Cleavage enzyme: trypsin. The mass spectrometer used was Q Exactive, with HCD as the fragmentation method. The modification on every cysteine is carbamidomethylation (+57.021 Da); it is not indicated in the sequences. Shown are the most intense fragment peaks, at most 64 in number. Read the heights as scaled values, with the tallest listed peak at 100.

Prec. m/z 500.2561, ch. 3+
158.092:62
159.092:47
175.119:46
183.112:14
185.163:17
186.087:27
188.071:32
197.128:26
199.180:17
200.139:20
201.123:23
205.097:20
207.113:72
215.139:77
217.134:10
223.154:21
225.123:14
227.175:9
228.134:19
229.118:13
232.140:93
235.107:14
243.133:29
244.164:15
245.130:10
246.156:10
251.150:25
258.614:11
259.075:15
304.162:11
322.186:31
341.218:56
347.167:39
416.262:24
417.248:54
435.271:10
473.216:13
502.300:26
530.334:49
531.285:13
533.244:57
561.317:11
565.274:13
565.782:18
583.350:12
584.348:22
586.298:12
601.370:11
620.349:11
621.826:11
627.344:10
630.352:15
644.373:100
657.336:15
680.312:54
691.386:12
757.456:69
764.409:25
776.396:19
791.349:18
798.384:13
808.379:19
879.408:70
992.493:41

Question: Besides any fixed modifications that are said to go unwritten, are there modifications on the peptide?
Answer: Nope.

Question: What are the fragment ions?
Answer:
158.092  a2
159.092  immonium W
175.119  y1
186.087  b2
232.140  y2
245.130  b5-H2O 2+
258.614  y4-NH3 2+
322.186  internal AIH
347.167  y3
435.271  internal AIHI
533.244  y4
565.274  y9 2+
620.349  b6
621.826  y10 2+
657.336  y11 2+
680.312  y5
691.386  b7
791.349  y6-NH3
808.379  y6
879.408  y7
992.493  y8

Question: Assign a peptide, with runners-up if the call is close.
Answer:
1. NAAIHIAQFWDGR (prob. 0.99)

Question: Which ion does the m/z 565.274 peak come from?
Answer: mz=565.274; ion=y9 2+; description=the last 9 residues (HIAQFWDGR), charge 2+